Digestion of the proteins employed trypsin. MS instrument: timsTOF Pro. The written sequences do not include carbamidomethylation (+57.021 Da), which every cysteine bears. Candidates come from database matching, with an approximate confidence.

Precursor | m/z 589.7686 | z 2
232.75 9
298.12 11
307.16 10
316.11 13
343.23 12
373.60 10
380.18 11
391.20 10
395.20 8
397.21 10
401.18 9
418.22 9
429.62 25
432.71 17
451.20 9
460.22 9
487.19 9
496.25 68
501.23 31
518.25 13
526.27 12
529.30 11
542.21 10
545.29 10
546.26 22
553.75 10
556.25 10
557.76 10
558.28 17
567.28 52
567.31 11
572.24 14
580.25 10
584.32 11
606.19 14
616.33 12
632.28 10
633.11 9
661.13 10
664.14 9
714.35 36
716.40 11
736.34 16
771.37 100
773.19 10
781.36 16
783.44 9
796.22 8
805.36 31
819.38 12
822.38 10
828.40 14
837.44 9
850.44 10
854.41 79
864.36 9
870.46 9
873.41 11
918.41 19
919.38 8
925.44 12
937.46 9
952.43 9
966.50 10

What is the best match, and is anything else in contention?
LM[Oxidation]M[Oxidation]GFATYGR
Estimated confidence: 99%

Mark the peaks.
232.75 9 n/a
298.12 11 n/a
307.16 10 n/a
316.11 13 n/a
343.23 12 n/a
373.60 10 n/a
380.18 11 n/a
391.20 10 n/a
395.20 8 y3+
397.21 10 n/a
401.18 9 b4-CH4SO+
418.22 9 n/a
429.62 25 n/a
432.71 17 n/a
451.20 9 n/a
460.22 9 n/a
487.19 9 n/a
496.25 68 y4+
501.23 31 n/a
518.25 13 n/a
526.27 12 n/a
529.30 11 n/a
542.21 10 n/a
545.29 10 n/a
546.26 22 n/a
553.75 10 n/a
556.25 10 n/a
557.76 10 n/a
558.28 17 n/a
567.28 52 y5+
567.31 11 n/a
572.24 14 n/a
580.25 10 n/a
584.32 11 n/a
606.19 14 n/a
616.33 12 n/a
632.28 10 n/a
633.11 9 n/a
661.13 10 n/a
664.14 9 n/a
714.35 36 y6+
716.40 11 n/a
736.34 16 n/a
771.37 100 y7+
773.19 10 n/a
781.36 16 n/a
783.44 9 n/a
796.22 8 n/a
805.36 31 n/a
819.38 12 n/a
822.38 10 n/a
828.40 14 n/a
837.44 9 n/a
850.44 10 n/a
854.41 79 y8-CH4SO+
864.36 9 n/a
870.46 9 n/a
873.41 11 n/a
918.41 19 y8+
919.38 8 n/a
925.44 12 n/a
937.46 9 n/a
952.43 9 n/a
966.50 10 n/a

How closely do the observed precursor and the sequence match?
The mass error is -2.8 ppm, as the calculated m/z is 589.7703.